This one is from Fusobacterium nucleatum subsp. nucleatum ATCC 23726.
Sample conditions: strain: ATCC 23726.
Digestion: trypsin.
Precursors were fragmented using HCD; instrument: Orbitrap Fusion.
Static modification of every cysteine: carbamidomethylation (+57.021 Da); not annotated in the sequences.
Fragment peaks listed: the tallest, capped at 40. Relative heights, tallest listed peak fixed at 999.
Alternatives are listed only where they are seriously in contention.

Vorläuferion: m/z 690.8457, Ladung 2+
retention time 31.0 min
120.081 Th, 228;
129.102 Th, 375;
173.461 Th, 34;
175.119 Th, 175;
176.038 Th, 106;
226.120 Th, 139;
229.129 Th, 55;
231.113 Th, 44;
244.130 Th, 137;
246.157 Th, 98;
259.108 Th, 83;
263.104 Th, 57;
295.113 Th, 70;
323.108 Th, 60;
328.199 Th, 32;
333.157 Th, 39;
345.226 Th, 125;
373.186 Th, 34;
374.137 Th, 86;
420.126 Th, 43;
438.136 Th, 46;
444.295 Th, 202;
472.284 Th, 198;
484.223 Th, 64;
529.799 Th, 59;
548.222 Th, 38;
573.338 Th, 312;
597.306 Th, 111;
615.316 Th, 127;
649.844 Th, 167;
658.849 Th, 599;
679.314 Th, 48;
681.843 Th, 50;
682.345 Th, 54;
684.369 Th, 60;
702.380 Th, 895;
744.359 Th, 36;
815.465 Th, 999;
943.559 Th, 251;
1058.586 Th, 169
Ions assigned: 175.119 = y1, 246.157 = y2, 345.226 = y3, 444.295 = y4, 573.338 = y5, 702.380 = y6, 815.465 = y7, 943.559 = y8, 472.284 = y8 2+, 1058.586 = y9, 529.799 = y9 2+, 176.038 = b1, 323.108 = b2, 438.136 = b3, 679.314 = b5, 229.129 = y2-NH3, 328.199 = y3-NH3, 684.369 = y6-H2O, 259.108 = b2-CH4SO, 374.137 = b3-CH4SO, 420.126 = b3-H2O, 548.222 = b4-H2O, 615.316 = b5-CH4SO, 744.359 = b6-CH4SO, 295.113 = a2, 658.849 = p-CH4SO 2+, 681.843 = p-H2O 2+, 244.130 = int. DK, 263.104 = int. FD, 120.081 = imm(F), 682.345 = p-H2O 2+ 13C
ID: [Formyl]-M[Oxidation]FDKLEEVVAR, fairly high, 90%
Elemental formula: C60H97N15O20S | Monoisotopic mass: 1379.6755 Da | Intensity explained: 85% | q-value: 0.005 | Species: Fusobacterium nucleatum | Order taken from the database: none